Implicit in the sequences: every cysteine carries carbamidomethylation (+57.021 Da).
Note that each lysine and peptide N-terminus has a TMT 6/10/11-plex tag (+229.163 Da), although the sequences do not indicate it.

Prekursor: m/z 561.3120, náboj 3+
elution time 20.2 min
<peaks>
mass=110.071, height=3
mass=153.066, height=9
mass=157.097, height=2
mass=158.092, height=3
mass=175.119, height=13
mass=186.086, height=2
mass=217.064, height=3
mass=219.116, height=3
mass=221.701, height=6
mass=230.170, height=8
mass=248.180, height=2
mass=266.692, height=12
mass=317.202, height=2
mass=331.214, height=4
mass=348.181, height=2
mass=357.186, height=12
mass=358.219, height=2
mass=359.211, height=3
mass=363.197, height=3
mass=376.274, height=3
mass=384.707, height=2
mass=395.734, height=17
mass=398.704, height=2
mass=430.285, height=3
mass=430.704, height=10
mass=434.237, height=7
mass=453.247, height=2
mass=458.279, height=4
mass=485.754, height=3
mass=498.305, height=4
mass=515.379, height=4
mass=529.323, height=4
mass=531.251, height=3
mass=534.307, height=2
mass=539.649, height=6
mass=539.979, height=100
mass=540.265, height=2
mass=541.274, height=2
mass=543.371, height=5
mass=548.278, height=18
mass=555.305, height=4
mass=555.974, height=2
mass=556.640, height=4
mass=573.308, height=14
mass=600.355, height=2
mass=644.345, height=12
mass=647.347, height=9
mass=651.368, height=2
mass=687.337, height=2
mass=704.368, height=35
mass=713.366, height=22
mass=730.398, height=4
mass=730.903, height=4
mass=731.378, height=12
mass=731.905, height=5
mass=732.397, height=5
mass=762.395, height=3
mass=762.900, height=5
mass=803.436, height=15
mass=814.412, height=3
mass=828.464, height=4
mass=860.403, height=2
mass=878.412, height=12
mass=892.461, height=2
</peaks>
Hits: {"SLIM[+15.9949]SDEEKR": "very likely"}
Mass error: +1.2 ppm; Explained intensity: 38%; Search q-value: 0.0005; Neutral mass: 1680.914 Da
Interpreted peaks:
ion	m/z
y1-NH3	158.09
y1	175.12
intact tag	230.17
y2^2	266.69
b1	317.20
y3^2	331.21
y4^2	395.73
b2	430.29
y5^2	453.25
a3	515.38
p-CH4SO^3	539.98
b3	543.37
p-H2O^3	555.31
b6-CH4SO	828.46
b6	892.46

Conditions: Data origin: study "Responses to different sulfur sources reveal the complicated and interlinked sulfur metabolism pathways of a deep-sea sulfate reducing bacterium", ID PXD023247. Source organism: Oceanidesulfovibrio marinus. Recorded for this sample: run type: fraction series; strain: CS1; material: cells. Digest: trypsin. Fragmentation by HCD; spectra measured on Q Exactive Plus.